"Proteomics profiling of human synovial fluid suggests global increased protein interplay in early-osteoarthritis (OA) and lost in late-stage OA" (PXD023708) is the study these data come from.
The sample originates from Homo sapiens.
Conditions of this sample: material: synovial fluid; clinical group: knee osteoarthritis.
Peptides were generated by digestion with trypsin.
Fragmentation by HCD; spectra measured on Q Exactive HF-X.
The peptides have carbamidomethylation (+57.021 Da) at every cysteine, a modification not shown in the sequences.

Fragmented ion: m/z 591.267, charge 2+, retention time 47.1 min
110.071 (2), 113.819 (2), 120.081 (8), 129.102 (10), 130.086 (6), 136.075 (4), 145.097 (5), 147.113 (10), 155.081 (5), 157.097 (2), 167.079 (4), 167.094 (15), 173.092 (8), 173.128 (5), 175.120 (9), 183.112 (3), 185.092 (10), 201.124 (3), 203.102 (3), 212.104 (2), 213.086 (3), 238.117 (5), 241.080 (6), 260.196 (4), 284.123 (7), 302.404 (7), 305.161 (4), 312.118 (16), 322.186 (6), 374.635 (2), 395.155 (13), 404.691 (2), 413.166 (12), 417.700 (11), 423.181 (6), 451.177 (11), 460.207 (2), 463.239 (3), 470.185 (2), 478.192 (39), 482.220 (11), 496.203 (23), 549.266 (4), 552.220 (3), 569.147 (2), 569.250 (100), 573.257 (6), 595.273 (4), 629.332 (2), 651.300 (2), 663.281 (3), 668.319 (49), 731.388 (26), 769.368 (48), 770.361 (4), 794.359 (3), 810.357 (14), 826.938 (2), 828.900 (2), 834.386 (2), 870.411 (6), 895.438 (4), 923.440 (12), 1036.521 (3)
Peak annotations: 120.081 = imm F; 145.097 = int(AT-CO); 155.081 = int(AT-H2O); 173.092 = int(AT); 173.128 = int(TV-CO); 175.120 = y1; 183.112 = int(TV-H2O); 185.092 = int(TT-H2O); 201.124 = int(TV); 203.102 = int(TT); 213.086 = a2; 241.080 = b2; 284.123 = a3; 305.161 = y2-NH3; 312.118 = b3; 322.186 = y2; 395.155 = b4-H2O; 413.166 = b4; 482.220 = y3; 496.203 = b5-H2O; 552.220 = y4-NH3; 569.250 = y4; 595.273 = b6-H2O; 651.300 = y5-NH3; 668.319 = y5; 769.368 = y6; 870.411 = y7; 923.440 = y8-H2O
Top candidate: (pyro)-QEATTVSCFR
Certainty: 0.99
Modifications: cyclisation to pyroglutamate on the N-terminus
Chemical formula: C49H76N14O18S
Monoisotopic mass: 1180.5183 Da
Explained intensity: 63%
Bonds covered: 8 of 9
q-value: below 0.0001
Source protein: Hepatocyte growth factor-like protein (MST1, P26927)
Position in protein: 276-285
Order not fixed by the main ion series: Q1-E2